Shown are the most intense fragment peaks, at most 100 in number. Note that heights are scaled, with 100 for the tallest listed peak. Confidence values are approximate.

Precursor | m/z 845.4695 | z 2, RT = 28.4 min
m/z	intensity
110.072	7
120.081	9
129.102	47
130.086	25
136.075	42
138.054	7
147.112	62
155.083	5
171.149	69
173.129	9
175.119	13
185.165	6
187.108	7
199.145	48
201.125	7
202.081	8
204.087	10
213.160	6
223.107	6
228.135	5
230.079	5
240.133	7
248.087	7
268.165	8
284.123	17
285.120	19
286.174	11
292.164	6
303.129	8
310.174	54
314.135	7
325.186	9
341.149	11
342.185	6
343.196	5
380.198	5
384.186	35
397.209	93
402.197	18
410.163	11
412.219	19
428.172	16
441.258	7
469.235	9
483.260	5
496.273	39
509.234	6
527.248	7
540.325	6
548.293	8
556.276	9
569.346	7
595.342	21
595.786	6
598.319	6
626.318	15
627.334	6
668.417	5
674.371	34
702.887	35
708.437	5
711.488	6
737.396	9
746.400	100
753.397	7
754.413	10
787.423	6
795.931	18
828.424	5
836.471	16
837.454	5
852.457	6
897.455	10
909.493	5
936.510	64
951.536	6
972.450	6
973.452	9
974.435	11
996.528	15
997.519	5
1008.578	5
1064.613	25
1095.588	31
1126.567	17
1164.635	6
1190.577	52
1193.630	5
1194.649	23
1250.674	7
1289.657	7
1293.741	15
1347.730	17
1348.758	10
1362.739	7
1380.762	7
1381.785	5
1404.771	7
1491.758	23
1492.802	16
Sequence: VVSGPGEKPMIVVSYK [99%]
Elemental formula: C77H128N18O22S | Theoretical neutral mass: 1688.9171 Da | Explained intensity: 68% | Bond coverage: 13 of 15 | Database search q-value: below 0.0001 | Order not shown by the fragments: G6-E7, P9-M10
Identified fragments:
  147.11 y1
  310.17 y2
  397.21 y3
  496.27 y4
  595.34 y5
  708.44 y6
  936.51 y8
  1064.61 y9
  1250.67 y11
  1347.73 y12
  674.37 y12^2+
  1404.77 y13
  702.89 y13^2+
  1491.76 y14
  746.40 y14^2+
  795.93 y15^2+
  199.15 b2
  286.17 b3
  343.20 b4
  626.32 b7
  754.41 b8
  1095.59 b11
  548.29 b11^2+
  1194.65 b12
  1293.74 b13
  1380.76 b14
  129.10 y1-18
  130.09 y1-17
  292.16 y2-18
  787.42 y15-17^2+
  268.17 b3-18
  325.19 b4-18
  737.40 b8-17
  1362.74 b14-18
  171.15 a2
  598.32 a7
  836.47 precursor-18^2+
  155.08 internal GP
  185.17 internal IV-28
  187.11 internal VS
  213.16 internal IV
  284.12 internal PGE
  342.19 internal PMI
  412.22 internal PGEK
  136.08 Imm-Y

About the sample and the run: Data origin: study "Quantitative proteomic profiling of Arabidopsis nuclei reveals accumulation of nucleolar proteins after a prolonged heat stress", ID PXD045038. Sample from Arabidopsis thaliana. Recorded for this sample: strain: Col-0; material: seedling nuclei; time: 15-day-old seedlings; medium: MS medium with 1% sucrose; extract: nuclear protein extract. Digestion protease: trypsin. MS/MS acquired on Q Exactive Plus.